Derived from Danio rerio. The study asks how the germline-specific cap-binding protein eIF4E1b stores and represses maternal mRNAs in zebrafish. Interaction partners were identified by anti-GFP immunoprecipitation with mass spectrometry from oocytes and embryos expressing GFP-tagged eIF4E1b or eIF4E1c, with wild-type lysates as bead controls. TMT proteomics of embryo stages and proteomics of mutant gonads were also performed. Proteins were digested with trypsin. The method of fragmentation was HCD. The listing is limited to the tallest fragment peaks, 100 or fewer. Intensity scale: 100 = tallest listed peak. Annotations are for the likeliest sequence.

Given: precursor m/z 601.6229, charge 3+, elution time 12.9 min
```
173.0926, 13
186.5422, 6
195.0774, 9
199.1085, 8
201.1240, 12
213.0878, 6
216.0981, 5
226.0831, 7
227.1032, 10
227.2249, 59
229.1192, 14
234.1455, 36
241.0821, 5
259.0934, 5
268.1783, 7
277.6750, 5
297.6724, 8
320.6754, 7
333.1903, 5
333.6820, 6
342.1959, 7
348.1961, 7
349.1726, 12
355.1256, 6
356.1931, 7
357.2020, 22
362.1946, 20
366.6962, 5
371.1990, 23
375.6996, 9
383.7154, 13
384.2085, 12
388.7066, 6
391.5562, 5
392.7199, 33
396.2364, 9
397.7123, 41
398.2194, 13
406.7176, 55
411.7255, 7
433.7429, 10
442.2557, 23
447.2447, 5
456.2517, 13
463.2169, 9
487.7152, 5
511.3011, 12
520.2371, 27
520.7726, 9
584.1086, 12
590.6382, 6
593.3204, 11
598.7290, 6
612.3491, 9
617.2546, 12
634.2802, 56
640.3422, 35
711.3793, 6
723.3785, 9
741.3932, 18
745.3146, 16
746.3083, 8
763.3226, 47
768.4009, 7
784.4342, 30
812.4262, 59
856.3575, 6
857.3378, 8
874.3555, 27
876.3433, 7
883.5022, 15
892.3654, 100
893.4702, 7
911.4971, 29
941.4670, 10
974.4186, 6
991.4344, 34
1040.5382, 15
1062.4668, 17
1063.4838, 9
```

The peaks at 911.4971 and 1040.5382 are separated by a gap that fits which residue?
The residue matching the gap of 129.0411 is glutamate (E), residue mass 129.0426.

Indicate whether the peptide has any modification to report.
No, there is none to report.

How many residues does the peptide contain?
Its length is 16 residues.

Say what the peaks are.
173.0926,internal TA
199.1085,internal PE-CO
201.1240,internal VE-CO
227.1032,internal PE
229.1192,internal VE
234.1455,y2
241.0821,internal EE-H2O
259.0934,internal EE
268.1783,b2-NH3
320.6754,b5^2
349.1726,y3
362.1946,b6-H2O^2
371.1990,b6^2
397.7123,b7-H2O^2
406.7176,b7^2
447.2447,b8-H2O^2
456.2517,b8^2
463.2169,y4
511.3011,b4
520.2371,y5
520.7726,b9^2
612.3491,a5
617.2546,y6-NH3
634.2802,y6
640.3422,b5
723.3785,b6-H2O
741.3932,b6
745.3146,y7-H2O
763.3226,y7
784.4342,a7
812.4262,b7
874.3555,y8-H2O
883.5022,a8
892.3654,y8
911.4971,b8
991.4344,y9
1040.5382,b9
1062.4668,y10

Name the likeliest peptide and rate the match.
RKPEETAVEENGNDSK
Posterior probability: 0.99

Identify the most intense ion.
What appears at m/z 892.3654 is y8, namely the last 8 residues (EENGNDSK), charge 1+.

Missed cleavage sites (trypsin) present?
The enzyme failed to cut after R1, giving a count of 1.

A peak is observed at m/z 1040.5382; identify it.
At m/z 1040.5382: b9, corresponding to the first 9 residues (RKPEETAVE), charge 1+.